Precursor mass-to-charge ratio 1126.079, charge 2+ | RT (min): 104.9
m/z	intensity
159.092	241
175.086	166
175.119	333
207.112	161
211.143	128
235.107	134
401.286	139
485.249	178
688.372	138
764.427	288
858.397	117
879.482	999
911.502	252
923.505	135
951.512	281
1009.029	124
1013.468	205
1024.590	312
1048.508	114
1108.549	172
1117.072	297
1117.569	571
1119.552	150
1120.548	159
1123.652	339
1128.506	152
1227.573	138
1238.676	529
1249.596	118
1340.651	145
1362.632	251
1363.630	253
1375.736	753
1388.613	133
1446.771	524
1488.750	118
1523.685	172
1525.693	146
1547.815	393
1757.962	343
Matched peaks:
175.119,y1
207.112,a2
211.143,int. PL
235.107,b2
401.286,y3
688.372,y11²⁺
764.427,y6
858.397,b9-H2O
879.482,y15²⁺
911.502,y7
951.512,y17²⁺
1009.029,y18²⁺
1013.468,b10
1024.590,y8
1117.072,parent-H2O²⁺
1117.569,parent-NH3²⁺
1123.652,y9
1128.506,b11
1227.573,b12
1238.676,y10
1340.651,b13
1375.736,y11
1446.771,y12
1547.815,y13
1757.962,y15
Potential peptides:
* FSDGSPLTAHDVLFSFELLR, 90%
Modified residues: none | Chemical formula: C104H155N25O31 | Calculated mass: 2250.1321 Da | Explained intensity: 76% | Backbone bonds with an ion: 13 of 19 | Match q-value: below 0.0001 | Protein match: Extracellular solute-binding protein, family 5 (Pden_1807, A1B310) | Protein's organism: Paracoccus denitrificans | Precursor neutral mass: 2250.143 Da | Order taken from the database: F1-S2, G4-S5, P6-L7, S15-E17

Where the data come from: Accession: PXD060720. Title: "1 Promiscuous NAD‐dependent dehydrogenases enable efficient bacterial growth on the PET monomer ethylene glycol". Organism: Paracoccus denitrificans SD1. Experimental condition: material: cells. Enzyme used for proteolysis: trypsin. Acquisition details: instrument Orbitrap Exploris 480, fragmentation HCD.